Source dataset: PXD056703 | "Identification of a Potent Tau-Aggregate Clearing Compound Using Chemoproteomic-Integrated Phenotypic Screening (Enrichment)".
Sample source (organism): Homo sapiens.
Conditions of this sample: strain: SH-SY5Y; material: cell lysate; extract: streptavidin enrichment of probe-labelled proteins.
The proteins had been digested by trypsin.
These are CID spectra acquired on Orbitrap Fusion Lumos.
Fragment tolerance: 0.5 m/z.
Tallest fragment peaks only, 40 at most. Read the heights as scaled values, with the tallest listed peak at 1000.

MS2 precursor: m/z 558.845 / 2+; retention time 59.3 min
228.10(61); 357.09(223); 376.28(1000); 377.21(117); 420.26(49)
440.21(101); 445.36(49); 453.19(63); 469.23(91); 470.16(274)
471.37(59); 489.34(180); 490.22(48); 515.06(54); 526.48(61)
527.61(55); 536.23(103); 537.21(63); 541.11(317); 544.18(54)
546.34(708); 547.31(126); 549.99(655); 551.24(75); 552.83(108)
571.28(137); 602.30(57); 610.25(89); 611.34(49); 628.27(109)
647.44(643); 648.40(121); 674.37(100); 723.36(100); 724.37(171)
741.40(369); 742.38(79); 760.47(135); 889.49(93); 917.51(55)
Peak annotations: 228.10 is b2+ | 357.09 is b3+ | 376.28 is y1+ | 377.21 is y1+ isotope | 445.36 is y6++ | 453.19 is b4-NH3+ | 470.16 is b4+ | 489.34 is y2+ | 490.22 is y2+ isotope | 546.34 is y3+ | 547.31 is y3+ isotope | 549.99 is p-H2O++ | 571.28 is b5+ | 610.25 is b6-H2O+ | 628.27 is b6+ | 647.44 is y4+ | 648.40 is y4+ isotope | 723.36 is b7-H2O+ | 724.37 is b7-NH3+ | 741.40 is b7+ | 760.47 is y5+ | 889.49 is y6+
Putative peptide: INELTGIK[+229.1629] (confident, 99%)
Chemical formula: C47[13C]4H90N11[15N]O15
Monoisotopic mass: 1115.6753 Da
Bond coverage: 6 of 7
Organism: Homo sapiens
Neutral mass: 1115.675 Da
Residues the ladder does not order: I1-N2